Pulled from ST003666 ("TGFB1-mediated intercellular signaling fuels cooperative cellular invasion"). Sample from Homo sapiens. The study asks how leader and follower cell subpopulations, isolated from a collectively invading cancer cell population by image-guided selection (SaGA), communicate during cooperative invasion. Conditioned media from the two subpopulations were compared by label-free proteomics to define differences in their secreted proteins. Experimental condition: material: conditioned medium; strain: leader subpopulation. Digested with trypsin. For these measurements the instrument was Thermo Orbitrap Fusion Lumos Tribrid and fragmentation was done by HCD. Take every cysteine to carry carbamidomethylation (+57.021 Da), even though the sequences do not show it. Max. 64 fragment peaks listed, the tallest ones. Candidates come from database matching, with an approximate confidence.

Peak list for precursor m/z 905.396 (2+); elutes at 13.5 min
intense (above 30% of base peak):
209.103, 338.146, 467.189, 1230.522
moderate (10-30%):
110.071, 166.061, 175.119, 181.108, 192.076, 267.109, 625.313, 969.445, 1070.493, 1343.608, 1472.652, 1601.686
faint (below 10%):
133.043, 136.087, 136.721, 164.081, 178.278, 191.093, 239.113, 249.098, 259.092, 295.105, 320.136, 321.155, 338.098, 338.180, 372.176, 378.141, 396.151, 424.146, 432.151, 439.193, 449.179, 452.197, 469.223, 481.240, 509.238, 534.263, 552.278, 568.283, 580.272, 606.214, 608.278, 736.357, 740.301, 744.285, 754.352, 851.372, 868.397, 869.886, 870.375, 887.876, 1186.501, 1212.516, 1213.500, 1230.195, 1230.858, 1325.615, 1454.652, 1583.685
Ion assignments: imm. H 110.071; imm. C(cam) 133.043; y1+ 175.119; a2+ 181.108; b2-H2O+ 191.093; b2+ 209.103; internal HE-CO 239.113; internal HE-H2O 249.098; internal EE 259.092; internal HE 267.109; b3-H2O+ 320.136; y2-NH3+ 321.155; b3+ 338.146; y2+ 338.180; internal EEI 372.176; internal HEE-H2O 378.141; internal HEE 396.151; a4+ 439.193; b4-H2O+ 449.179; y3-NH3+ 452.197; b4+ 467.189; y3+ 469.223; internal HEEI 509.238; a5+ 552.278; b5+ 580.272; y5+ 625.313; b6+ 740.301; y6+ 754.352; y7-NH3+ 851.372; y7+ 868.397; y14++ 869.886; y8+ 969.445; y9+ 1070.493; y10-H2O+ 1212.516; y10-NH3+ 1213.500; y10+ 1230.522; y11+ 1343.608; y12-H2O+ 1454.652; y12+ 1472.652; y13-H2O+ 1583.685; y13+ 1601.686
Best hit: AHEEICTTNEGVMYR
Match confidence: 99%
PTMs: only the fixed ones
Calculated mass: 1808.7822 Da
Explained intensity: 84%
Bond coverage: 13 of 14
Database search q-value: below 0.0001
Source protein: Fibronectin (FN1, P02751)
Location: 465-479
Organism: Homo sapiens
Observed mass: 1808.777 Da
Order not shown by the fragments: G11-V12